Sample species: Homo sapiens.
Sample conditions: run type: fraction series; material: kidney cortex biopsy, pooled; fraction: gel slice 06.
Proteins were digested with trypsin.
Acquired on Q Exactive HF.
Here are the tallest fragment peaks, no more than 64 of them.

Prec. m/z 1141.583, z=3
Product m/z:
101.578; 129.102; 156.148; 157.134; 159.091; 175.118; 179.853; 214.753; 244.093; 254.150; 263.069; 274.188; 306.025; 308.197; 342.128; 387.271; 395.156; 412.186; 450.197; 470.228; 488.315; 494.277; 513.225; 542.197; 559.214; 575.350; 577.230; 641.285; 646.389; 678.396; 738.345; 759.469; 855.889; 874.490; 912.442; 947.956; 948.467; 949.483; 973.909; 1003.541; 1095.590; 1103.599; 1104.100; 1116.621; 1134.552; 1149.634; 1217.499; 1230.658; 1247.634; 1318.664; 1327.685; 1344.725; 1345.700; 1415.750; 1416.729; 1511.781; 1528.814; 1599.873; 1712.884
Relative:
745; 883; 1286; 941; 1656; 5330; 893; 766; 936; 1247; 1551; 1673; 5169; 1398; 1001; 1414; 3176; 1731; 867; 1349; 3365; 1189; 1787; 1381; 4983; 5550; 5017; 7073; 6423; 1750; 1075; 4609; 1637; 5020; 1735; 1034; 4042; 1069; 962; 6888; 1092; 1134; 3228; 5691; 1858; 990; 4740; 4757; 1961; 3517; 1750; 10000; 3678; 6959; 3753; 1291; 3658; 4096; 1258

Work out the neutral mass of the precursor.
M = (m/z − 1.00728) × 3 = 3421.727 Da.

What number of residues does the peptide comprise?
The peptide is 32 residues long.

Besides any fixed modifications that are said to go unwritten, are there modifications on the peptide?
Yes, record oxidation on M4.

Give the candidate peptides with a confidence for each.
GADM[Oxidation]SVPDEKGNPPLWLALANNLEDIASTLVR (confidence 99%)

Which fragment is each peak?
y1 175.118 | y2 274.188 | y3 387.271 | y4 488.315 | y5 575.350 | y6 646.389 | y7 759.469 | y8 874.490 | y9 1003.541 | y10 1116.621 | y11 1230.658 | y12 1344.725 | y13 1415.750 | y14 1528.814 | y15 1599.873 | y20++ 1103.599 | b3 244.093 | b6 577.230 | b12 1217.499 | b16++ 855.889 | b17++ 912.442 | b18++ 947.956 | y12-NH3 1327.685 | y14-NH3 1511.781 | b6-H2O 559.214 | int. DM[Oxidation] 263.069 | int. PPL 308.197 | int. PDE 342.128 | int. PDEK 470.228 | int. PPLW 494.277 | int. PDEKGN 641.285 | int. PPLWLA 678.396 | immonium W 159.091

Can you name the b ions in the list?
b3, b6, b12, b16, b17 and b18.

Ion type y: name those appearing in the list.
y1, y2, y3, y4, y5, y6, y7, y8, y9, y10, y11, y12, y13, y14, y15 and y20.